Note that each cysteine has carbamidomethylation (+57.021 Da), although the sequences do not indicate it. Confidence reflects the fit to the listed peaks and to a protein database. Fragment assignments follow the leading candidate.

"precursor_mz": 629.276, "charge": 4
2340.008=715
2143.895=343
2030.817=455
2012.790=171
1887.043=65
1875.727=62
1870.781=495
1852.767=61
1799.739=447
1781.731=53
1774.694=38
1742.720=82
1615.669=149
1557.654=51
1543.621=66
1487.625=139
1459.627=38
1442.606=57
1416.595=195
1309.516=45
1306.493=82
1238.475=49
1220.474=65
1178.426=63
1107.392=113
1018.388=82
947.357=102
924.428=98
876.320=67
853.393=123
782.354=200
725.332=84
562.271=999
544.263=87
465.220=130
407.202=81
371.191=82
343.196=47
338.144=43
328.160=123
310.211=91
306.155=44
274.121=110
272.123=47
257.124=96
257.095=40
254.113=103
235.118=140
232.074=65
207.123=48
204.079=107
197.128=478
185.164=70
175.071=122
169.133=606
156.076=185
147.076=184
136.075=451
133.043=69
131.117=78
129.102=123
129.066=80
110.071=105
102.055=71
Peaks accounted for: 156.076 = y1 +H, 257.124 = y2 +T, 129.066 = y2++, 328.160 = y3 +A, 465.220 = y4 +H, 562.271 = y5 +P, 725.332 = y6 +Y, 782.354 = y7 +G, 853.393 = y8 +A, 924.428 = y9 +A, 1442.606 = y13, 1557.654 = y14 +D, 1742.720 = y16 +GQ, 1799.739 = y17 +G, 1870.781 = y18 +A, 2030.817 = y19 +C, 2143.895 = y20 +I, 2340.008 = y22 +PV, 175.071 = b2 +SS, 272.123 = b3 +P, 371.191 = b4 +V, 544.263 = y5-H2O, 1781.731 = y17-H2O, 1852.767 = y18-H2O, 2012.790 = y19-H2O, 254.113 = b3-H2O, 147.076 = a2, 343.196 = a4, 169.133 = int PV-CO, 197.128 = int PV, 204.079 = int CA-CO, 207.123 = int PH-CO, 232.074 = int CA, 235.118 = int PH, 274.121 = int IC, 306.155 = int PHA, 310.211 = int PVI, 407.202 = int PHAT, 110.071 = H immonium, 133.043 = C(cam) immonium, 136.075 = Y immonium
Likeliest peptide: SSPVICAGGQDRCSDAAGYPHATH
Estimated confidence: high, 99%
Mods: only the fixed ones
Molecular formula: C102H156N34O37S2
Calculated mass: 2513.0812 Da
Explained intensity: 81%
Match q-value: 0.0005
Taxon: Mus musculus

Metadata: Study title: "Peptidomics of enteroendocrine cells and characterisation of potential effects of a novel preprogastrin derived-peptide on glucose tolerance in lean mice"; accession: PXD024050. The sample material stems from Mus musculus. The experiment did not involve protease digestion of the sample. The experiment used Q Exactive as its mass spectrometer.